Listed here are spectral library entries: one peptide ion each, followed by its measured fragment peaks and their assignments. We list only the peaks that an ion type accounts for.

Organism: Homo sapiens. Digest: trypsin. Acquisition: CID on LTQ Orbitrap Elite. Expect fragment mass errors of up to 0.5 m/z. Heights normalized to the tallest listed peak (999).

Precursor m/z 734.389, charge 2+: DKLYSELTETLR
226.1 101 b2-H2O+
244.1 83 b2+
339.2 211 b3-H2O+
357.2 167 b3+
358.2 41 b3+ M+1
389.2 133 y3+
492.3 67 a4+
518.3 134 y4+
519.3 61 y4+ M+1
520.3 311 b4+
521.3 126 b4+ M+1
607.3 61 b5+
619.2 325 y5+
620.4 92 y5+ M+1
677.1 377 y11++
725.5 240 precursor-H2O++
849.5 102 b7+
861.5 199 y7+
862.5 111 y7+ M+1
932.5 42 b8-H2O+
948.5 817 y8+
949.5 418 y8+ M+1
950.5 153 b8+
1093.7 46 y9-H2O+
1111.6 999 y9+
1112.6 459 y9+ M+1
1224.7 438 y10+
1225.7 263 y10+ M+1
Confidence: 99%

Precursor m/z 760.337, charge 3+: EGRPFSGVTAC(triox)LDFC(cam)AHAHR
296.3 127 y5++
325.2 127 b3-H2O+
343.2 150 b3+
376.3 343 y6++
383.3 260 y3+
449.7 527 y7++
507.4 999 y8++
520.3 277 y4+
521.3 116 y4+ M+1
564.0 700 y9++
587.3 124 b5+
591.4 327 y5+
639.2 343 y10++
725.5 511 y12++
803.6 227 y14++
812.6 254 b8-H2O+
830.5 502 b8+
831.5 271 b8+ M+1
898.6 124 y7+
1013.5 108 y8+
Confidence: 90%

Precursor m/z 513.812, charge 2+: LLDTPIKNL
199.1 170 a2+
227.1 164 b2+
229.1 30 y2-NH3+
246.2 62 y2+
342.2 141 b3+
374.2 125 y3+
375.2 39 y3+ M+1
425.2 53 b4-H2O+
443.2 314 b4+
444.2 44 b4+ M+1
448.4 271 b8++ or y8-H2O++
504.9 999 precursor-H2O++
584.3 596 y5+
585.3 194 y5+ M+1
635.4 38 b6-H2O+
685.3 184 y6+
686.3 65 y6+ M+1
781.5 180 b7+
800.4 636 y7+
801.4 243 y7+ M+1
878.5 53 b8-NH3+
895.5 166 b8+
896.5 283 y8-NH3+
897.5 70 y8-NH3+ M+1
913.5 45 y8+
Confidence: 99%

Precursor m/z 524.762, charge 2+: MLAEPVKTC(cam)
217.1 158 a2+
245.1 158 b2+
280.1 35 y2+
302.7 31 y5++
316.2 100 b3+
402.7 23 y7++
408.3 35 y3+
417.3 91 a4+
445.2 468 b4+
446.3 86 b4+ M+1
507.2 44 y4+
508.2 11 y4+ M+1
515.9 206 precursor-H2O++
604.4 999 y5+
605.4 257 y5+ M+1
641.3 23 b6+
733.4 154 y6+
734.4 45 y6+ M+1
769.6 35 b7+
770.5 12 b7+ M+1
804.4 476 y7+
805.4 187 y7+ M+1
870.5 43 b8+
871.6 20 b8+ M+1
Confidence: 99%